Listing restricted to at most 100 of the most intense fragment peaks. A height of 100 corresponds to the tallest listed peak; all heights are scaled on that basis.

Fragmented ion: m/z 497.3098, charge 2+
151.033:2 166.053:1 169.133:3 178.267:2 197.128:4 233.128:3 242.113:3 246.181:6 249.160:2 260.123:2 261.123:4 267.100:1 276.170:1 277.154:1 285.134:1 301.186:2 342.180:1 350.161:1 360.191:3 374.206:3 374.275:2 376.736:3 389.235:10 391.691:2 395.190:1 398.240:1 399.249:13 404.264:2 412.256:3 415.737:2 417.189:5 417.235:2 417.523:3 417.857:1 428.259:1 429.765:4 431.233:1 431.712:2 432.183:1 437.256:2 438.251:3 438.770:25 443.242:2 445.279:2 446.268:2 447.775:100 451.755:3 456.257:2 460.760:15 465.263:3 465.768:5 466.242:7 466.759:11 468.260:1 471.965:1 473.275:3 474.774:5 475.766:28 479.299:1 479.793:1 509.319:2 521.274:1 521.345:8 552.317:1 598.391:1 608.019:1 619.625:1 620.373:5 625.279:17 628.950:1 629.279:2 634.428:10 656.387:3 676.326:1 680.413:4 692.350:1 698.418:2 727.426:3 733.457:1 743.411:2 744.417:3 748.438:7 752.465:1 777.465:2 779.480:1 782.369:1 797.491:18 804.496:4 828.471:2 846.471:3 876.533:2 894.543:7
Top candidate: VPYLFKKV (prob. 0.99)
Elemental formula: C51H80N10O10; Theoretical neutral mass: 992.6059 Da; Precursor error: -0.8 ppm; Matched intensity: 53%; Bond coverage: 7 of 7; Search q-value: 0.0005; From protein: Lethal(3)malignant brain tumor-like protein 2 (L3MBTL2, Q969R5); Location: 411-418; Measured neutral mass: 992.605 Da
Marked peaks: 169.133 a(2), 197.128 b(2), 233.128 int PY-CO, 246.181 y(2), 249.160 int YL-CO, 261.123 int PY, 276.170 int FK, 277.154 int YL, 342.180 b(3)-H2O, 360.191 b(3), 374.206 int PYL, 374.275 y(3), 399.249 y(6)^2, 404.264 int FKK, 429.765 b(7)-H2O^2, 438.770 b(7)^2, 445.279 a(4), 447.775 y(7)^2, 473.275 b(4), 521.274 int PYLF, 521.345 y(4), 552.317 int YLFK, 634.428 y(5), 748.438 b(6), 777.465 int PYLFKK, 797.491 y(6), 876.533 b(7), 894.543 y(7)

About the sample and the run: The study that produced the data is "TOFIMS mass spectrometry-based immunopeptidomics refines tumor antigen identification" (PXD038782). Source organism: Homo sapiens. The sample: extract: HLA ligand immunoaffinity purification; method: Orbitrap Fusion Lumos DDA. Protease: none. The method of fragmentation was CID.